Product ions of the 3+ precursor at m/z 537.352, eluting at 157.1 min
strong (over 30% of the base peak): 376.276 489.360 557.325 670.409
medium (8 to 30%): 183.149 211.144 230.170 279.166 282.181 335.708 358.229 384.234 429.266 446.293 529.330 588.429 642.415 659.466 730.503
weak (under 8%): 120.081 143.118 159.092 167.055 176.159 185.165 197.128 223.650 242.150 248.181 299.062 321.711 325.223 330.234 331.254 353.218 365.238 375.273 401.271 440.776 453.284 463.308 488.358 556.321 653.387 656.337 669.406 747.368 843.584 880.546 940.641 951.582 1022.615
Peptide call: (tmt)-QAQIPLAAVIK(tmt) (strong)
PTMs: a TMT 6/10/11-plex tag on the N-terminus and a TMT 6/10/11-plex tag on K11; Formula: C69[13C]8H134N16[15N]2O18; Calculated monoisotopic mass: 1609.0333 Da; Bonds covered: 10 of 10
Ion assignments: {"376.276": "y(1)", "489.360": "y(2)", "588.429": "y(3)", "659.466": "y(4)", "330.234": "y(4)(2+)", "730.503": "y(5)", "843.584": "y(6)", "940.641": "y(7)", "358.229": "b(1)", "429.266": "b(2)", "557.325": "b(3)", "670.409": "b(4)", "880.546": "b(6)", "951.582": "b(7)", "1022.615": "b(8)", "653.387": "b(4)-NH3", "401.271": "a(2)", "529.330": "a(3)", "642.415": "a(4)", "183.149": "IP-CO internal", "211.144": "IP internal", "242.150": "QI internal", "282.181": "PLA internal", "353.218": "PLAA internal", "230.170": "intact tag"}

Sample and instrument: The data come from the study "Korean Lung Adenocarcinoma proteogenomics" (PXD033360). In terms of species, the sample is from Homo sapiens. Recorded for this sample: material: lung tissue; clinical group: never-smoker lung adenocarcinoma without EGFR or ALK alteration; extract: tryptic peptides, high-pH reversed-phase fraction, global proteome; fraction: 20. Proteins were digested with trypsin. Spectra were recorded on Q Exactive using HCD fragmentation.